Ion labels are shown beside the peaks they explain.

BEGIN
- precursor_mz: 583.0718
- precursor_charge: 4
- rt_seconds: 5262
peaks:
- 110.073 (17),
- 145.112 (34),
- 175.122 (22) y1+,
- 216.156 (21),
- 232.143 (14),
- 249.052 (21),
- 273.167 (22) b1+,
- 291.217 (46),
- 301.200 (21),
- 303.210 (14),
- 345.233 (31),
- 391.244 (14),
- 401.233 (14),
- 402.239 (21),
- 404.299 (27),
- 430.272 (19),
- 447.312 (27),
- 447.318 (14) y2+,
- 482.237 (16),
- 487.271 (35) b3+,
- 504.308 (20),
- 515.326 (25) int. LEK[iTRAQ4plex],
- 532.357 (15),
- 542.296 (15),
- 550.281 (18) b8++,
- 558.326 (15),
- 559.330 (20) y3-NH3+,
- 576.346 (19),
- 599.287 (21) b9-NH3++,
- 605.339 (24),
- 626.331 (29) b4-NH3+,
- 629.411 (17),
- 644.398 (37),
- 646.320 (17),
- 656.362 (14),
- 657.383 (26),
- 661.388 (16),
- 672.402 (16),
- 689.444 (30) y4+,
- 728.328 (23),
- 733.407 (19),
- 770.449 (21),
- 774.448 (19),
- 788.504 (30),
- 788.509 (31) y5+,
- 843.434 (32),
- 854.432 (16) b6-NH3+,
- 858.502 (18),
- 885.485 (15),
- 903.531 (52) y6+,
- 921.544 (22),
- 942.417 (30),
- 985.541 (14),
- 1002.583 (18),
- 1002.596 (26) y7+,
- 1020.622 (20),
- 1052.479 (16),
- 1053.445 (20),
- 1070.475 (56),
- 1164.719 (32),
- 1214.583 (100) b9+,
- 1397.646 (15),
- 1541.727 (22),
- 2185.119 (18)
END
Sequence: [iTRAQ4plex]-QVDRVENNDIVDVLEK[iTRAQ4plex]R (very high)
PTMs: an iTRAQ 4-plex tag on the N-terminus and an iTRAQ 4-plex tag on K16; Calculated mass: 2328.2641 Da; Bonds covered: 10 of 16; Source protein: 4-hydroxy-3-methylbut-2-en-1-yl diphosphate synthase (flavodoxin) (ispG, B5EJF3); Residues: 335-351; Taxon: Acidithiobacillus ferrooxidans; Precursor neutral mass: 2328.258 Da

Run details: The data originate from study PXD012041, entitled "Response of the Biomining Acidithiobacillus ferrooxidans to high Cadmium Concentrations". organism=Acidithiobacillus ferrooxidans ATCC 53993. Sample details: strain: ATCC 53993; material: cells; itraq mix: control (114), adapted to 100 mM CdSO4 (115), 60 min shock in 75 mM CdSO4 (116). Digested with trypsin. The mass spectrometer was TripleTOF 5600.